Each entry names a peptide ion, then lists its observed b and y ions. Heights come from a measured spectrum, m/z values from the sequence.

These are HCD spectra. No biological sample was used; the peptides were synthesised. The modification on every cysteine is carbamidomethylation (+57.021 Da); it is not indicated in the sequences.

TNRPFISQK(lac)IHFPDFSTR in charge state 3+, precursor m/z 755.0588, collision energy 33
175.119 107 (y1+)
216.098 45 (b2+)
276.167 14 (y2+)
361.677 18 (y6++)
363.199 15 (y3+)
365.206 13 (b6++)
372.199 109 (b3+)
408.722 9 (b7++)
435.211 21 (y7++)
469.252 32 (b4+)
503.741 167 (y8++)
510.267 378 (y4+)
560.283 26 (y9++)
572.809 247 (b9++)
616.320 118 (b5+)
625.294 38 (y5+)
629.351 26 (b10++)
660.341 37 (y10++)
697.881 349 (b11++)
722.347 999 (y6+)
729.404 86 (b6+)
767.886 44 (y12++)
771.415 111 (b12++)
816.436 62 (b7+)
869.415 565 (y7+)
877.455 86 (b14++)
944.495 218 (b8+)
946.489 99 (y15++)
950.989 13 (b15++)
1006.474 512 (y8+)
1024.539 15 (y16++)
1081.561 21 (y17++)
1119.558 201 (y9+)
1144.611 261 (b9+)
1257.695 440 (b10+)
1319.674 48 (y10+)
1394.754 31 (b11+)
1534.765 15 (y12+)

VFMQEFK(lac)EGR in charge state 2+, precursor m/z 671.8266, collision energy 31
175.119 92 (y1+)
232.140 314 (y2+)
247.144 999 (b2+)
354.687 29 (y5++)
361.183 242 (y3+)
378.185 54 (b3+)
419.209 3 (y6++)
483.238 71 (y7++)
506.243 15 (b4+)
548.758 40 (y8++)
561.299 305 (y4+)
622.292 9 (y9++)
635.286 25 (b5+)
708.367 574 (y5+)
782.354 10 (b6+)
837.410 829 (y6+)
965.469 739 (y7+)
982.470 1 (b7+)
1096.509 856 (y8+)
1243.578 110 (y9+)

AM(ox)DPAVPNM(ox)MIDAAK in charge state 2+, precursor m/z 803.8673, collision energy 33
147.113 95 (y1+)
218.150 40 (y2+)
219.080 184 (b2+)
289.187 44 (y3+)
334.107 270 (b3+)
404.214 88 (y4+)
431.159 51 (b4+)
502.197 171 (b5+)
503.738 93 (y9++)
517.298 54 (y5+)
553.273 29 (y10++)
601.265 226 (b6+)
637.318 39 (y12++)
648.339 90 (y6+)
795.374 30 (y7+)
909.417 41 (y8+)
1006.470 999 (y9+)
1105.538 90 (y10+)
1176.575 48 (y11+)
1273.628 157 (y12+)
1388.655 46 (y13+)

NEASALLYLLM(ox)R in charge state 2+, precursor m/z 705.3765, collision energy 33
175.119 376 (y1+)
244.093 999 (b2+)
315.130 440 (b3+)
322.154 71 (y2+)
402.162 60 (b4+)
435.238 151 (y3+)
548.315 197 (y9++)
548.323 197 (y4+)
586.283 93 (b6+)
711.386 465 (y5+)
824.470 453 (y6+)
937.554 439 (y7+)
1008.591 187 (y8+)
1095.623 390 (y9+)
1166.660 328 (y10+)

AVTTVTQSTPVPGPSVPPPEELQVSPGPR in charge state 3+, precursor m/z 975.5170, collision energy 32
171.113 24 (b2+)
175.119 33 (y1+)
272.160 33 (b3+)
329.193 17 (y3+)
373.208 29 (b4+)
426.246 89 (y4+)
427.248 32 (y8++)
472.277 61 (b5+)
513.278 113 (y5+)
556.291 2 (y10++)
573.324 39 (b6+)
604.817 98 (y11++)
612.346 36 (y6+)
653.344 492 (y12++)
701.383 50 (b7+)
701.870 999 (y13++)
740.405 54 (y7+)
751.404 5 (y14++)
788.415 24 (b8+)
843.446 14 (y16++)
871.957 3 (y17++)
889.463 33 (b9+)
920.484 63 (y18++)
982.532 30 (y9+)
986.515 13 (b10+)
1018.544 2 (y20++)
1069.068 1 (y21++)
1085.584 65 (b11+)
1111.574 15 (y10+)
1112.584 6 (y22++)
1182.636 5 (b12+)
1208.627 154 (y11+)
1239.658 10 (b13+)
1276.671 3 (y25++)
1305.680 126 (y12+)
1336.711 1 (b14+)
1402.733 564 (y13+)
1423.743 6 (b15+)
1501.801 3 (y14+)
1522.811 21 (b16+)
1619.864 1 (b17+)
1685.886 2 (y16+)
1839.960 10 (y18+)

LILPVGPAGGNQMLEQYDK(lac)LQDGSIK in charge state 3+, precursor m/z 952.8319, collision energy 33
147.113 205 (y1+)
227.175 999 (b2+)
260.197 132 (y2+)
340.259 276 (b3+)
347.229 95 (y3+)
404.250 510 (y4+)
437.312 60 (b4+)
480.772 18 (y8++)
519.277 470 (y5+)
536.381 80 (b5+)
593.402 79 (b6+)
619.817 26 (y10++)
647.336 534 (y6+)
760.420 576 (y7+)
761.492 61 (b8+)
818.513 41 (b9+)
875.535 43 (b10+)
934.459 17 (y15++)
960.536 391 (y8+)
989.578 57 (b11+)
1075.563 691 (y9+)
1117.636 317 (b12+)
1132.547 43 (y20++)
1161.057 56 (y21++)
1238.626 622 (y10+)
1248.677 199 (b13+)
1259.118 88 (y23++)
1315.660 31 (y24++)
1361.761 69 (b14+)
1366.685 287 (y11+)
1490.804 48 (b15+)
1495.728 374 (y12+)
1608.812 149 (y13+)
1739.852 49 (y14+)

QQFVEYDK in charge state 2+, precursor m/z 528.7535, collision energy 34
147.113 643 (y1+)
257.124 127 (b2+)
262.140 833 (y2+)
400.695 29 (y6++)
404.193 32 (b3+)
425.203 893 (y3+)
503.261 15 (b4+)
554.246 999 (y4+)
632.304 14 (b5+)
653.314 629 (y5+)
800.383 839 (y6+)
910.394 30 (b7+)
928.441 42 (y7+)

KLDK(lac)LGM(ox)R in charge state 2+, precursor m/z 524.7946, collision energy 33
175.119 524 (y1+)
242.186 230 (b2+)
322.154 71 (y2+)
357.213 296 (b3+)
379.176 273 (y3+)
492.260 329 (y4+)
557.329 113 (b4+)
670.413 85 (b5+)
692.376 416 (y5+)
807.403 999 (y6+)
920.487 776 (y7+)

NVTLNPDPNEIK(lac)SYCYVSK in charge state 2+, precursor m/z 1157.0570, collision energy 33
147.113 167 (y1+)
214.119 999 (b2+)
234.145 342 (y2+)
315.166 599 (b3+)
333.213 155 (y3+)
496.277 225 (y4+)